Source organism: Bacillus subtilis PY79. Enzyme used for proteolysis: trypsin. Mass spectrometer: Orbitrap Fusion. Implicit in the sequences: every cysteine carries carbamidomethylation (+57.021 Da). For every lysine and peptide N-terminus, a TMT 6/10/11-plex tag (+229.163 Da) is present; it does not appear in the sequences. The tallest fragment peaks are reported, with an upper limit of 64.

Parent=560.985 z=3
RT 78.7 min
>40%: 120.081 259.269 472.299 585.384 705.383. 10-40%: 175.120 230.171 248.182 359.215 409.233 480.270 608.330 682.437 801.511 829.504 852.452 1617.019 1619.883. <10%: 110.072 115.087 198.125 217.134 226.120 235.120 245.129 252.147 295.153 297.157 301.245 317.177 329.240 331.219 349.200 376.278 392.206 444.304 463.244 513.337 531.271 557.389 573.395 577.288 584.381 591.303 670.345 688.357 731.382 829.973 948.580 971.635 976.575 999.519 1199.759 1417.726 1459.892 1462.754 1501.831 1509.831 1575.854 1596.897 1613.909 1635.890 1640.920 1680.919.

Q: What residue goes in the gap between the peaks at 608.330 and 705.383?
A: A difference of 97.053 is observed; it matches proline (P), residue mass 97.053.

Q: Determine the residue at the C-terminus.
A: R = arginine.

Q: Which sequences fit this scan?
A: ELLPFFPQAPHR (0.99)

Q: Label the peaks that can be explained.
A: 110.072 = Imm-H; 120.081 = Imm-F; 175.120 = y1; 198.125 = internal PQ-CO; 217.134 = internal PF-CO; 226.120 = internal PQ; 230.171 = tag ion; 235.120 = internal PH; 245.129 = internal PF; 295.153 = y2-NH3; 297.157 = internal PQA; 331.219 = a1; 359.215 = b1; 392.206 = y3-NH3; 409.233 = y3; 444.304 = a2; 463.244 = y4-NH3; 472.299 = b2; 480.270 = y4; 531.271 = internal PQAPH; 557.389 = a3; 585.384 = b3; 591.303 = y5-NH3; 608.330 = y5; 682.437 = b4; 688.357 = y6-NH3; 705.383 = y6; 801.511 = a5; 829.504 = b5; 852.452 = y7; 948.580 = a6; 976.575 = b6; 999.519 = y8

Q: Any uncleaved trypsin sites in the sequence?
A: It has none.

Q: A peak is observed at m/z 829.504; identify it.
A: m/z 829.504 is assigned as b5, that is, the first 5 residues (ELLPF), charge 1+.

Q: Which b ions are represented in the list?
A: b1, b2, b3, b4, b5 and b6.